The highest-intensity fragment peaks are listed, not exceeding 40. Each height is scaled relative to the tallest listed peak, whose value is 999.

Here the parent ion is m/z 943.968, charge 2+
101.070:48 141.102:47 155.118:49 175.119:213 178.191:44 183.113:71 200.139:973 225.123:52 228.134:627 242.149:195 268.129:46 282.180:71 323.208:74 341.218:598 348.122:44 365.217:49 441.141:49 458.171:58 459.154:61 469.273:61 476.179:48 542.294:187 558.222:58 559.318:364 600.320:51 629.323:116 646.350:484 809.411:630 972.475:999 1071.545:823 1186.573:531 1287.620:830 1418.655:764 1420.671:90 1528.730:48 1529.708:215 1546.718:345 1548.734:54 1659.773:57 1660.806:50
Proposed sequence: NLLQMTDVYYSPTSVR 0.99
PTMs: none
Calculated mass: 1885.9244 Da
Bond coverage: 11 of 15
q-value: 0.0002
Neutral mass: 1885.921 Da
Explained peaks: y1 175.119, y5 559.318, y6 646.350, y7 809.411, y8 972.475, y9 1071.545, y10 1186.573, y11 1287.620, y12 1418.655, y13 1546.718, b2 228.134, b3 341.218, b4 469.273, b5 600.320, y5-NH3 542.294, y6-NH3 629.323, b3-H2O 323.208, a2 200.139, int LQ 242.149, int MTD 348.122, int QMTD 476.179, immonium Q 101.070

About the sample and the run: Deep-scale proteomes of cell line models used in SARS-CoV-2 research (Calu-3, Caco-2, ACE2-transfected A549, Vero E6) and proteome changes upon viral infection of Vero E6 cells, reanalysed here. The protease used was trypsin. MS used: Orbitrap Fusion Lumos.